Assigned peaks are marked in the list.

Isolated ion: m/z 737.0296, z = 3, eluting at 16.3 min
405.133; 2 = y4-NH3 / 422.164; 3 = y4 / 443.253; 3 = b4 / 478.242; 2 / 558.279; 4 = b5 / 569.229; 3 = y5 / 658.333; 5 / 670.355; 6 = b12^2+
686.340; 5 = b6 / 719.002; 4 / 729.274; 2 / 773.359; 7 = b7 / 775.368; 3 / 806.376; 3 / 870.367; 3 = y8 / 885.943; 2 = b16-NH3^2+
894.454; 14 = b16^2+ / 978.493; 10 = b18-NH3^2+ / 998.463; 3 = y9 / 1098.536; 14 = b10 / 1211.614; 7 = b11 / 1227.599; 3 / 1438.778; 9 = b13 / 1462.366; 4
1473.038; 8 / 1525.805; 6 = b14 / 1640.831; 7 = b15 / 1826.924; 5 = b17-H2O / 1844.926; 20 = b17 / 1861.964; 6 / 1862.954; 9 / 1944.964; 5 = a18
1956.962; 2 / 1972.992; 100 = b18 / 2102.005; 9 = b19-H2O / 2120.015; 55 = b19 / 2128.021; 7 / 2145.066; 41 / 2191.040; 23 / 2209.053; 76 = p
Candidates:
  AKKDDQSPLDIKVSDFGQM(ox)A (confident)
PTMs: oxidation on M19; Chemical formula: C94H153N25O34S; Precursor error: -2.8 ppm; Explained intensity: 75%; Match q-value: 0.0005; Observed mass: 2208.067 Da

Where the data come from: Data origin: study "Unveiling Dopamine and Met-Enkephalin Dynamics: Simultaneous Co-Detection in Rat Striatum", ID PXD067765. The sample analysed here came from Rattus norvegicus. Sample details: material: striatal slice releasate; extract: C18 microbead capture. No protease digestion was performed before the peptides were measured. These spectra were measured on timsTOF Pro 2.